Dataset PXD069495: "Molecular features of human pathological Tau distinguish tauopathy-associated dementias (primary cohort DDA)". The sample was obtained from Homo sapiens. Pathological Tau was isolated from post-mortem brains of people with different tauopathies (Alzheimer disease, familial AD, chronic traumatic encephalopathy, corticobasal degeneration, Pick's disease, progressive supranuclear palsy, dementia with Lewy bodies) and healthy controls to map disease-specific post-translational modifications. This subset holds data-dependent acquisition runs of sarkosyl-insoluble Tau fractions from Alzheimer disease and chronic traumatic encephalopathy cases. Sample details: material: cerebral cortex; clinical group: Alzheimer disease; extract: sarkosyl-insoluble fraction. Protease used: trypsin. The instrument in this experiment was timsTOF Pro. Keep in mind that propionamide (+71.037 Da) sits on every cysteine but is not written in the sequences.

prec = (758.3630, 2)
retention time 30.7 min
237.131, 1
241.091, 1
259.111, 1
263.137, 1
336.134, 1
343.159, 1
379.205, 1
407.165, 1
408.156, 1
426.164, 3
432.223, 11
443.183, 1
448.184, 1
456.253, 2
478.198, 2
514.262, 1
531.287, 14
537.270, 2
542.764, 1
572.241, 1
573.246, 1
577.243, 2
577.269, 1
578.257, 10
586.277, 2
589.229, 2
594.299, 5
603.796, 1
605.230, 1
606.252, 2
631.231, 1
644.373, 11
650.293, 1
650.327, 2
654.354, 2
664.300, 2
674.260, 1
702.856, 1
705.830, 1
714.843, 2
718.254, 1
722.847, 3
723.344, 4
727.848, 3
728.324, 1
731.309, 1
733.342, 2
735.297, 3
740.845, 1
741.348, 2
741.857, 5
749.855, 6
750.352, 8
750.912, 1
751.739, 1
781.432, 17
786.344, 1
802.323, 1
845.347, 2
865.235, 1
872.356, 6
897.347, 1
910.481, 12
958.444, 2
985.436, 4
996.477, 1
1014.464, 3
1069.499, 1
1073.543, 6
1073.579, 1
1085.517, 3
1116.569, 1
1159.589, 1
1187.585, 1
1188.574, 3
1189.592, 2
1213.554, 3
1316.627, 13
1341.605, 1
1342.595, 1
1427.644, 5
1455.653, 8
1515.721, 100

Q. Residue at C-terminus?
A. It is arginine (R).

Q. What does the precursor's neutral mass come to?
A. 1514.711 Da, found by subtracting 1.00728 from the m/z and multiplying the difference by 2.

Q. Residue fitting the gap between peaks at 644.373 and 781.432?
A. Gap of 137.059 observed, consistent with residue mass 137.059 for histidine (H).

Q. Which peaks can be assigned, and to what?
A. {"y3 +EQR": 432.223, "y4 +V": 531.287, "y5 +L": 644.373, "y6 +H": 781.432, "y7 +E": 910.481, "y8 +Y": 1073.543, "y8(2+)": 537.270, "y9 +N": 1187.585, "y9(2+)": 594.299, "y10 +E": 1316.627, "y11(2+) +Q": 722.847, "b4": 443.183, "b5 +Y": 606.252, "b6 +E": 735.297, "b7 +H": 872.356, "b8 +L": 985.436, "b9(2+) +V": 542.764, "b10 +E": 1213.554, "b11 +Q": 1341.605, "y4-NH3": 514.262, "y10-NH3(2+)": 650.293, "y11-NH3": 1427.644, "b4-NH3": 426.164, "b5-NH3": 589.229, "a5": 578.257, "p-NH3(2+)": 749.855, "p": 1515.721, "y11(2+) M+1": 723.344, "p-NH3(2+) M+1": 750.352}

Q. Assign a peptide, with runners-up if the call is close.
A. AQENYEHLVEQR (prob. 0.99)

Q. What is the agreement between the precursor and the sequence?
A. The calculated m/z comes out at 758.3630, for an error of +0.1 ppm.

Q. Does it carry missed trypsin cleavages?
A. Zero.